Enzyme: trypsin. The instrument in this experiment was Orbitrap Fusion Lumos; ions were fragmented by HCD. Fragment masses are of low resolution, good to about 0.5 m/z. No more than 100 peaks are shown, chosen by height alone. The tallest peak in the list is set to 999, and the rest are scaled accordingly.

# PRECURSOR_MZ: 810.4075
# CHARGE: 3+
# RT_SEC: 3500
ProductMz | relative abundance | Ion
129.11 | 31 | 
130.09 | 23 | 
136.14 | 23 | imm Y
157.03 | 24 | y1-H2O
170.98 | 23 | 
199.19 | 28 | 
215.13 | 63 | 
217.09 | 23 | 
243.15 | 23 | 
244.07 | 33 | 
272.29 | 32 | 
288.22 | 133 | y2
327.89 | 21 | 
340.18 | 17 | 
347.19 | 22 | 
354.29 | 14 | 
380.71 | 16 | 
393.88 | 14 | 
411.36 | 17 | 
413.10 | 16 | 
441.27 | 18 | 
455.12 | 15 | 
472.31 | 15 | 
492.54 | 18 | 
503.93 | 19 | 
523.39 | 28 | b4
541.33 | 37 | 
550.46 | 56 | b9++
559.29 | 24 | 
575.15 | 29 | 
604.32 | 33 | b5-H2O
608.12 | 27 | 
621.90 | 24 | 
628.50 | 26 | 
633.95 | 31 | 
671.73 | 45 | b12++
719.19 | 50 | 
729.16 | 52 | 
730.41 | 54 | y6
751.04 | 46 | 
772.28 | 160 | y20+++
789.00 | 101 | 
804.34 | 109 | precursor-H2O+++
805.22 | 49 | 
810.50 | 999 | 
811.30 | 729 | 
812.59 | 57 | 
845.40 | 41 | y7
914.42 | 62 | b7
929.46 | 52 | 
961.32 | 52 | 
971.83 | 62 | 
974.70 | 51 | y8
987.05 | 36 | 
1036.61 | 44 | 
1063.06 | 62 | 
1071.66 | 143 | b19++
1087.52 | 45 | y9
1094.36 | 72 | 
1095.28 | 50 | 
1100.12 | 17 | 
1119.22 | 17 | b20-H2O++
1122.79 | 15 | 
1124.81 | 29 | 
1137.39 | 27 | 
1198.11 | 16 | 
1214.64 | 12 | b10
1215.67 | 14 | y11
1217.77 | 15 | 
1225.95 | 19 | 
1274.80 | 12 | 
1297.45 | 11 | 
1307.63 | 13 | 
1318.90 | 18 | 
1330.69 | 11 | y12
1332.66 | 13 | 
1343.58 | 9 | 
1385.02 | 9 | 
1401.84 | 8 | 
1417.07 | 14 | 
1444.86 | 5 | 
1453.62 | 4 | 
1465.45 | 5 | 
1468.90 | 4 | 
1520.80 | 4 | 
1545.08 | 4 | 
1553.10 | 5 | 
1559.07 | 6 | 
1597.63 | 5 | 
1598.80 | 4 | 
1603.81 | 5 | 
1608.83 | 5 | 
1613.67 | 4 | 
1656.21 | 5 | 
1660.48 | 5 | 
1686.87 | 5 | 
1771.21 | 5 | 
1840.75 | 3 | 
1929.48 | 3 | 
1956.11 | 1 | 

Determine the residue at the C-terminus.
It is arginine (R).

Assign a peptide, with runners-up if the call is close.
#1 DNRHVYEGKDGAIEDIITDLR (0.99)